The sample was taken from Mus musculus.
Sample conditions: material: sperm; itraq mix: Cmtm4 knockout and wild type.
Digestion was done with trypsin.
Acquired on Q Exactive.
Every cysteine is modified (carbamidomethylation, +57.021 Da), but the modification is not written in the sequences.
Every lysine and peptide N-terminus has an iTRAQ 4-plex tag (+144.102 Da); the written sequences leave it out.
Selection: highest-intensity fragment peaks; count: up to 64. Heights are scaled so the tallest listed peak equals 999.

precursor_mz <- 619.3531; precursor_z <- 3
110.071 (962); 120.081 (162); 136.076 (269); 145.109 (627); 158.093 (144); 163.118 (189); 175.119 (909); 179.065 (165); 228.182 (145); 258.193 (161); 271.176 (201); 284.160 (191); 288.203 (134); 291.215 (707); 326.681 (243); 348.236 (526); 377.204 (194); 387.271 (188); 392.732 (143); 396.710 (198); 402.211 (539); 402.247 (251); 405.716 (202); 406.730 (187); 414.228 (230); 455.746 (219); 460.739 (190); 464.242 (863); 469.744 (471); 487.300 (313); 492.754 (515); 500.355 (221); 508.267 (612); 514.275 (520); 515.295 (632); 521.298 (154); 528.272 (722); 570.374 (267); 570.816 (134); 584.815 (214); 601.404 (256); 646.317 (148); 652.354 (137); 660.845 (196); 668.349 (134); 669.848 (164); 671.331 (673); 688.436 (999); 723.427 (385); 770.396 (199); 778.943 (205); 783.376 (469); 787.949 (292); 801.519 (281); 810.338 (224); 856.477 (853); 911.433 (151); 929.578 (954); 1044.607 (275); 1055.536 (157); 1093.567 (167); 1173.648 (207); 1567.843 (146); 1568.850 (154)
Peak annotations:
m/z 110.071: imm H
m/z 145.109: tag ion
m/z 158.093: y1-NH3
m/z 175.119: y1
m/z 271.176: y2-NH3
m/z 288.203: y2
m/z 387.271: y3
m/z 402.247: int. EK
m/z 406.730: b4^2
m/z 464.242: b5^2
m/z 492.754: b6^2
m/z 500.355: y4
m/z 528.272: b7^2
m/z 584.815: b8^2
m/z 601.404: y5
m/z 646.317: int. EKED
m/z 669.848: b10-H2O^2
m/z 688.436: y6
m/z 723.427: y12^2
m/z 778.943: y13-H2O^2
m/z 787.949: y13^2
m/z 801.519: y7
m/z 929.578: y9
m/z 1044.607: y10
m/z 1055.536: b7
m/z 1173.648: y11
m/z 1568.850: b12
First choice: HEKEDGAISTIVLR
How sure: 99%
PTMs: only the fixed ones | Chemical formula: C75[13C]6H138N22[15N]2O25 | Share of listed intensity explained: 49% | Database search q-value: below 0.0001 | Neutral mass: 1855.037 Da | Order not shown by the fragments: none